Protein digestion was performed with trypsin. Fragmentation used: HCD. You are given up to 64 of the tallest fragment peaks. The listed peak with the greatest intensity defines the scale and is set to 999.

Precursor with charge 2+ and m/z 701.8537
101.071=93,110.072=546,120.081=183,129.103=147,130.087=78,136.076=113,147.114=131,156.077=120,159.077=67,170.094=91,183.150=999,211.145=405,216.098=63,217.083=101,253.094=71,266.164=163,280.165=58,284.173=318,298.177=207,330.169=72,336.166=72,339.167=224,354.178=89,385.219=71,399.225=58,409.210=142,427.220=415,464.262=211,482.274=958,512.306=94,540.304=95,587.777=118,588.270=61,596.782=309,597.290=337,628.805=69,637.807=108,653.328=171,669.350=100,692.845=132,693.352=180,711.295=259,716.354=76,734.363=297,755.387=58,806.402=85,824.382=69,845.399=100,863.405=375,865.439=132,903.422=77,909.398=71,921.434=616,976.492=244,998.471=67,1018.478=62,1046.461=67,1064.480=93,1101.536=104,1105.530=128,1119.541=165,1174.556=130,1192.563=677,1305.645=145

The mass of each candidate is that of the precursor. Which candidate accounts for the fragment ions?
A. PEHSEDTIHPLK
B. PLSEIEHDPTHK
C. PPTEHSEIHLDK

The answer is B.

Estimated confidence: confident, 99%
Peak annotations: 110.072 imm H, 129.103 y1-H2O, 130.087 y1-NH3, 147.114 y1, 183.150 a2, 211.145 b2, 217.083 SE internal, 253.094 HD internal, 266.164 y2-H2O, 280.165 b3-H2O, 284.173 y2, 298.177 b3, 330.169 LSE internal, 336.166 PTH internal, 385.219 y3, 399.225 a4, 409.210 b4-H2O, 427.220 b4, 464.262 y4-H2O, 482.274 y4, 512.306 a5, 540.304 b5, 587.777 y10-H2O(2+), 588.270 y10-NH3(2+), 596.782 y10(2+), 628.805 b11(2+), 653.328 y11(2+), 669.350 b6, 692.845 precursor-H2O(2+), 693.352 precursor-H2O(2+) iso1, 716.354 y6-H2O, 734.363 y6, 806.402 b7, 845.399 y7-H2O, 863.405 y7, 903.422 b8-H2O, 921.434 b8, 976.492 y8, 1018.478 b9, 1101.536 b10-H2O, 1105.530 y9, 1119.541 b10, 1174.556 y10-H2O, 1192.563 y10, 1305.645 y11